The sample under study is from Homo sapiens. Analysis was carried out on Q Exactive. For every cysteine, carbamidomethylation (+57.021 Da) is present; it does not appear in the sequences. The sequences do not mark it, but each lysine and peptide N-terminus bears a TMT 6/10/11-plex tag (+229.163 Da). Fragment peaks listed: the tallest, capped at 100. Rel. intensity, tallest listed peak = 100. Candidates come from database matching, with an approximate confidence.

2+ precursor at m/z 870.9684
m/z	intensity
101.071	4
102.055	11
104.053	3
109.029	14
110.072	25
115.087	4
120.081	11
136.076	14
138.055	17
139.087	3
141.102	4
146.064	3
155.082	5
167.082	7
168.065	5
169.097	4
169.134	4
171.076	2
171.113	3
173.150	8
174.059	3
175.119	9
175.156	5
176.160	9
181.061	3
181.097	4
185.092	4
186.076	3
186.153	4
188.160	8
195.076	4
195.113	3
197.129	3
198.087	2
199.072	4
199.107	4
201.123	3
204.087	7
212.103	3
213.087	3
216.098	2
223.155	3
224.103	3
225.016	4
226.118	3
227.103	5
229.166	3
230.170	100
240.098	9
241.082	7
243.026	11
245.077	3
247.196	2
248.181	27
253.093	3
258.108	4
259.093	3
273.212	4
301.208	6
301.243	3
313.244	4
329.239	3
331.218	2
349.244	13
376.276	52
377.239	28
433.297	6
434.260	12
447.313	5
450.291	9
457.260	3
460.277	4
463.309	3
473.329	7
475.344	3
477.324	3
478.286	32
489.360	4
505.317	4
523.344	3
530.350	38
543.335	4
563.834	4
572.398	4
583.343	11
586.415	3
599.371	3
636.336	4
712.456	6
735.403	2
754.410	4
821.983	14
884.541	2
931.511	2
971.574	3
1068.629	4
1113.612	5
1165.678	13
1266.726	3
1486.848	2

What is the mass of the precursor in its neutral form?
1739.922 Da, from (m/z − 1.00728) × 2.

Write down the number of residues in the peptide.
Residues: 12.

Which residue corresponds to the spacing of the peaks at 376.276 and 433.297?
The spacing of 57.021 matches glycine (G), whose residue mass is 57.021.

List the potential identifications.
FTPPSTALS(ph)PGK, 0.99

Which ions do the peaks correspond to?
y1	376.276
y2	433.297
y3	530.350
b1	377.239
b2	478.286
b7	931.511
y4-H3PO4	599.371
y5-H3PO4	712.456
y7-H3PO4	884.541
y8-H3PO4	971.574
y9-H3PO4	1068.629
y10-H3PO4	1165.678
y10-H3PO4(2+)	583.343
y11-H3PO4	1266.726
b2-H2O	460.277
b9-H3PO4	1113.612
a1	349.244
a2	450.291
precursor-H3PO4(2+)	821.983
imm F	120.081
cleaved tag	230.170